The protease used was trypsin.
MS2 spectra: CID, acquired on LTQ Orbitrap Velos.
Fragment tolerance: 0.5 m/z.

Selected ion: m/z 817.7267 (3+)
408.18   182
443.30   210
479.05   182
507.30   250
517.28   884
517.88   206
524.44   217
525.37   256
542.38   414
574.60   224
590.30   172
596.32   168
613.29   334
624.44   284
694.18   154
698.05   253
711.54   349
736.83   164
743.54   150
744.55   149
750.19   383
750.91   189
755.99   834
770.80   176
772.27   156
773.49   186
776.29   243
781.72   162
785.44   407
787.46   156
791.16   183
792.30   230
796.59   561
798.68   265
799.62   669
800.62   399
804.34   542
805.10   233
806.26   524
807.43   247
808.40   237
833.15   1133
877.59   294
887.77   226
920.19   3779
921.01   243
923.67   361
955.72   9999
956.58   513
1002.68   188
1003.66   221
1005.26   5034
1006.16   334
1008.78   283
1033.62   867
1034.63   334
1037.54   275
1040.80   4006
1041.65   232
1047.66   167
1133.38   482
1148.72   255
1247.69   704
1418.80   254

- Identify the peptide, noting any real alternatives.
  GEGQAVAC(+71.04)GGGVFVDPENIGTM(+15.99)KK
Confidence in the match: confident, 99%

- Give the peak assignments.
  [(443.30, "b5"), (517.28, "y9²⁺"), (525.37, "b6-NH3"), (542.38, "b6"), (613.29, "b7"), (624.44, "y11²⁺"), (698.05, "y12²⁺"), (755.99, "y22³⁺"), (833.15, "y16²⁺"), (920.19, "y17²⁺"), (955.72, "y18²⁺"), (1005.26, "y19²⁺"), (1033.62, "y9"), (1034.63, "y9 isotope"), (1040.80, "y20²⁺"), (1133.38, "y22²⁺"), (1148.72, "y10"), (1247.69, "y11"), (1418.80, "b15")]

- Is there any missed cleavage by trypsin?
  1, located after K23.

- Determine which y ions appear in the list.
  y9, y10, y11, y12, y16, y17, y18, y19, y20 and y22.

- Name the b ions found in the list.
  b5, b6, b7 and b15.

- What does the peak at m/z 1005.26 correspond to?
  m/z 1005.26 is labelled y19²⁺, which refers to the last 19 residues (VACGGGVFVDPENIGTMKK), charge 2+.